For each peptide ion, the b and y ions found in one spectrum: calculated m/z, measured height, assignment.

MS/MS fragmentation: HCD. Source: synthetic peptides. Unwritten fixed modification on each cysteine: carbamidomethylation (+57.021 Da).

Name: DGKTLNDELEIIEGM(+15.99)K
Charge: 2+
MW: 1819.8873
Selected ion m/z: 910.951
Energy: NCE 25
301.151 (13) <b3>
351.170 (55) <y3>
402.198 (30) <b4>
480.212 (46) <y4>
515.282 (40) <b5>
593.296 (29) <y5>
614.806 (8) <b11 2+>
629.325 (9) <b6>
706.380 (25) <y6>
744.352 (35) <b7>
824.927 (27) <y14 2+>
835.423 (24) <y7>
853.438 (100) <y15 2+>
873.395 (9) <b8>
948.507 (12) <y8>
986.479 (11) <b9>
1077.550 (23) <y9>
1115.521 (12) <b10>
1192.577 (14) <y10>
1228.606 (28) <b11>
1306.620 (47) <y11>
1341.690 (10) <b12>
1419.704 (25) <y12>
1520.751 (24) <y13>
//

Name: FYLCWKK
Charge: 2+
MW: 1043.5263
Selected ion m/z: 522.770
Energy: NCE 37
147.113 (18) <y1>
275.208 (46) <y2>
311.139 (37) <b2>
367.705 (5) <y5 2+>
424.223 (4) <b3>
449.236 (7) <y6 2+>
461.287 (46) <y3>
621.318 (70) <y4>
734.402 (100) <y5>
897.465 (42) <y6>
//

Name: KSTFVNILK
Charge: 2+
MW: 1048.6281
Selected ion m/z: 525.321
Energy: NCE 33
147.113 (100) <y1>
216.134 (14) <b2>
244.166 (7) <y4 2+>
260.197 (37) <y2>
339.184 (5) <b6 2+>
373.281 (12) <y3>
461.274 (5) <y8 2+>
464.250 (7) <b4>
487.324 (26) <y4>
563.319 (12) <b5>
586.392 (16) <y5>
677.362 (33) <b6>
733.461 (21) <y6>
790.446 (42) <b7>
834.508 (42) <y7>
903.530 (23) <b8>
921.540 (100) <y8>
//

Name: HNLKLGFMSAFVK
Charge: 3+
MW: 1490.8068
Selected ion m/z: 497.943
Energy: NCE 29
147.113 (16) <y1>
246.181 (17) <y2>
247.148 (13) <b4 2+>
252.109 (2) <b2>
303.690 (11) <b5 2+>
332.200 (5) <b6 2+>
341.683 (11) <y6 2+>
365.193 (3) <b3>
393.250 (18) <y3>
405.735 (13) <b7 2+>
415.217 (7) <y7 2+>
464.287 (17) <y4>
471.255 (2) <b8 2+>
493.288 (30) <b4>
514.771 (1) <b9 2+>
550.289 (9) <b10 2+>
551.319 (100) <y5>
606.372 (10) <b5>
623.824 (3) <b11 2+>
663.394 (26) <b6>
682.359 (94) <y6>
810.462 (32) <b7>
829.428 (19) <y7>
886.449 (84) <y8>
999.533 (5) <y9>
1099.572 (2) <b10>
//

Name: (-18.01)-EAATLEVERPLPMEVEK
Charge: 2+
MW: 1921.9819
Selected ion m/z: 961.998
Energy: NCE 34
147.113 (51) <y1>
254.114 (14) <b3>
276.155 (47) <y2>
355.161 (61) <b4>
375.224 (39) <y3>
468.245 (23) <b5>
491.254 (11) <b9 2+>
504.266 (17) <y4>
597.288 (23) <b6>
644.848 (11) <b12 2+>
663.858 (10) <y11 2+>
732.360 (56) <y6>
906.482 (11) <y16 2+>
981.500 (35) <b9>
1098.598 (19) <y9>
1191.637 (100) <b11>
1227.640 (21) <y10>
1326.709 (24) <y11>
1419.730 (17) <b13>
1455.751 (33) <y12>
1548.773 (79) <b14>
1647.841 (27) <b15>
1776.884 (17) <b16>
//

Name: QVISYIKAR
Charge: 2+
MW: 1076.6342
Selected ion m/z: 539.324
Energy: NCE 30
175.119 (14) <y1>
228.134 (40) <b2>
246.156 (10) <y2>
325.703 (7) <y5 2+>
341.218 (8) <b3>
369.219 (24) <y6 2+>
374.251 (21) <y3>
416.750 (1) <b7 2+>
425.761 (28) <y7 2+>
428.250 (2) <b4>
475.295 (7) <y8 2+>
487.335 (29) <y4>
591.314 (9) <b5>
650.398 (28) <y5>
737.430 (85) <y6>
832.493 (1) <b7>
850.515 (100) <y7>
949.583 (5) <y8>
//

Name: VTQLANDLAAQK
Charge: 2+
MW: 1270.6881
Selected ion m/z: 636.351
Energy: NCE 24
147.113 (10) <y1>
201.123 (16) <b2>
275.171 (9) <y2>
329.182 (32) <b3>
346.208 (20) <y3>
415.722 (2) <y8 2+>
417.246 (16) <y4>
442.266 (20) <b4>
513.303 (10) <b5>
530.330 (10) <y5>
536.293 (49) <y10 2+>
586.817 (30) <y11 2+>
627.346 (26) <b6>
645.357 (12) <y6>
742.373 (4) <b7>
759.400 (48) <y7>
830.437 (100) <y8>
855.457 (3) <b8>
926.494 (5) <b9>
943.521 (71) <y9>
997.531 (2) <b10>
1071.579 (27) <y10>
1125.590 (2) <b11>
1172.627 (3) <y11>
//

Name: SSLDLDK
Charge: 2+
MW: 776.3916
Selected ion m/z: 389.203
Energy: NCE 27
147.113 (18) <y1>
175.071 (42) <b2>
262.140 (33) <y2>
302.171 (7) <y5 2+>
345.687 (3) <y6 2+>
375.224 (36) <y3>
403.182 (2) <b4>
490.251 (75) <y4>
603.335 (100) <y5>
690.367 (38) <y6>
//

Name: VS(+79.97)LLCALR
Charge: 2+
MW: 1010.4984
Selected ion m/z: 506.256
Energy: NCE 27
175.119 (11) <y1>
260.139 (2) <y4 2+>
267.074 (13) <b2>
288.203 (7) <y2>
316.681 (13) <y5 2+>
359.240 (21) <y3>
373.223 (3) <y6 2+>
380.158 (4) <b3>
493.242 (2) <b4>
519.271 (100) <y4>
632.355 (71) <y5>
745.439 (33) <y6>
912.437 (21) <y7>
//

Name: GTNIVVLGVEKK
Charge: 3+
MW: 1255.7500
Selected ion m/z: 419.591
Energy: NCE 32
147.113 (15) <y1>
159.076 (29) <b2>
252.163 (2) <y4 2+>
273.119 (15) <b3>
275.208 (40) <y2>
280.674 (7) <y5 2+>
337.216 (16) <y6 2+>
386.203 (5) <b4>
386.750 (17) <y7 2+>
404.250 (22) <y3>
436.284 (13) <y8 2+>
485.272 (6) <b5>
492.826 (4) <y9 2+>
503.319 (10) <y4>
549.848 (2) <y10 2+>
560.340 (100) <y5>
584.340 (3) <b6>
673.424 (82) <y6>
772.493 (56) <y7>
871.561 (43) <y8>
//

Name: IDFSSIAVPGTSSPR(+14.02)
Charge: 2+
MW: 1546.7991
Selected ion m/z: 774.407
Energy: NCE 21
373.219 (1) <y3>
376.187 (1) <b3>
460.251 (1) <y4>
463.219 (2) <b4>
550.251 (4) <b5>
618.321 (2) <y6>
660.351 (2) <y13 2+>
663.335 (7) <b6>
715.373 (100) <y7>
734.372 (10) <b7>
814.442 (17) <y8>
833.440 (25) <b8>
885.479 (28) <y9>
998.563 (5) <y10>
1085.595 (3) <y11>
1172.627 (2) <y12>
//

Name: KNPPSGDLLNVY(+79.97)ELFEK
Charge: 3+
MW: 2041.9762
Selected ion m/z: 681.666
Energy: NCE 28
147.113 (7) <y1>
243.145 (12) <b2>
423.224 (28) <y3>
504.228 (25) <y7 2+>
536.308 (9) <y4>
561.249 (9) <y8 2+>
568.309 (12) <b11 2+>
617.791 (8) <y9 2+>
665.350 (24) <y5>
696.331 (68) <b7>
809.415 (99) <b8>
900.926 (26) <y15 2+>
908.380 (100) <y6>
922.499 (46) <b9>
1007.449 (40) <y7>
1036.542 (31) <b10>
1121.491 (80) <y8>
//

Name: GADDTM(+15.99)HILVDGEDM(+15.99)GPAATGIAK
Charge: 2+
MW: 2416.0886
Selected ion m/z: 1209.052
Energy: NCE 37
129.066 (5) <b2>
147.113 (34) <y1>
218.150 (100) <y2>
244.093 (10) <b3>
331.234 (18) <y3>
359.120 (10) <b4>
388.255 (93) <y4>
460.167 (17) <b5>
489.303 (84) <y5>
560.340 (48) <y6>
607.203 (12) <b6>
728.430 (37) <y8>
744.262 (90) <b7>
785.452 (43) <y9>
857.346 (63) <b8>
932.487 (15) <y10>
970.430 (39) <b9>
1069.498 (27) <b10>
1184.525 (11) <b11>
1233.578 (12) <y13>
1348.605 (15) <y14>
1370.589 (9) <b13>
1560.757 (11) <y16>
//